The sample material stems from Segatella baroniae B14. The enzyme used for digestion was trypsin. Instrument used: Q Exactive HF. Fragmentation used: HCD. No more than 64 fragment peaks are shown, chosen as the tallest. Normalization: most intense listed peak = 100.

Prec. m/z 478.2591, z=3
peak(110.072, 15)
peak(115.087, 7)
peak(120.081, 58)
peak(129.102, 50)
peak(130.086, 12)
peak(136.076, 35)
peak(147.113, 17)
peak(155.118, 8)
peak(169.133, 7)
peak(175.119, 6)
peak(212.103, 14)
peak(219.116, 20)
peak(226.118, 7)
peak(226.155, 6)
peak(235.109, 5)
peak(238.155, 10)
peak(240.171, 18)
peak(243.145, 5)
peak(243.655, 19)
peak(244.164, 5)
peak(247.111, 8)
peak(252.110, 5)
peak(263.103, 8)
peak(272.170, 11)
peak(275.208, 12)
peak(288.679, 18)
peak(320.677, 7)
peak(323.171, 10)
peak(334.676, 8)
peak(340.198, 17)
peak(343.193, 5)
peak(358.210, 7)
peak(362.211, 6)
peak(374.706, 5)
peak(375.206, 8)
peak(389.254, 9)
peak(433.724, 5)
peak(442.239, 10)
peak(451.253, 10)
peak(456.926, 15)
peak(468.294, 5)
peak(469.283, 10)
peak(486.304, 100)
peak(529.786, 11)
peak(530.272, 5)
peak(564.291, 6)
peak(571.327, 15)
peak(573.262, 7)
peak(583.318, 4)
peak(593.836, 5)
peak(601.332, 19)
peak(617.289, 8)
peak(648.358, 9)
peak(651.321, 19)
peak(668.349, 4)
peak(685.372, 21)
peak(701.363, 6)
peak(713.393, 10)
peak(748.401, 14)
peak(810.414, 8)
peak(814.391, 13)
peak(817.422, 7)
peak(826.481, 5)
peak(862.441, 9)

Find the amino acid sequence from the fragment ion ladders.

The neutral mass of the precursor (m/z 478.2591, 3+) is 1431.755 Da.

Here is the y series, read from the C-terminus and starting from water plus a proton (19.018):
y1 147.113: +128.095 = K
y2 275.208: +128.095 = K
y3 389.254: +114.046 = N
y4 486.304: +97.050 = P
y5 601.332: +115.028 = D
y6 748.401: +147.069 = F
y7 862.441: +114.040 = N
End of the y ladder to MH+: 570.32 = residues left unassigned

Reading from the N-terminal end, the b series starts at a proton (1.007):
b2 247.111: +246.104 = a gap consistent with M(+15.99) + V
b3 375.206: +128.095 = K
b5 571.327: +196.121 = a gap consistent with P + V
b6 685.372: +114.045 = N

Sequence with mass gaps: <246.104>K<196.121>NFDPNKK.

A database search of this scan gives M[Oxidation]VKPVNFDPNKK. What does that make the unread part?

- M[Oxidation]V: calculated 246.104, observed 246.104
- PV: calculated 196.121, observed 196.121
The peptide's calculated mass is 1431.754 Da.

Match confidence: 99%
Fragment assignments:
y4	486.304
F immonium	120.081
y1-H2O	129.102
b6	685.372
a2	219.116
y4^2+	243.655
y5	601.332
internal PNK	340.198
y1	147.113
b5	571.327
parent-CH4SO^3+	456.926
y6	748.401
internal PN	212.103
y2	275.208
y1-NH3	130.086
y9^2+	529.786
y4-NH3	469.283
y7	862.441
y3	389.254
internal FD	263.103
b6-NH3^2+	334.676
b2	247.111
b3	375.206
internal KP	226.155
y4-H2O	468.294
y10^2+	593.836
y6^2+	374.706
internal FD-CO	235.109
internal NK	243.145
b6^2+	343.193
b6-NH3	668.349
y5-H2O	583.318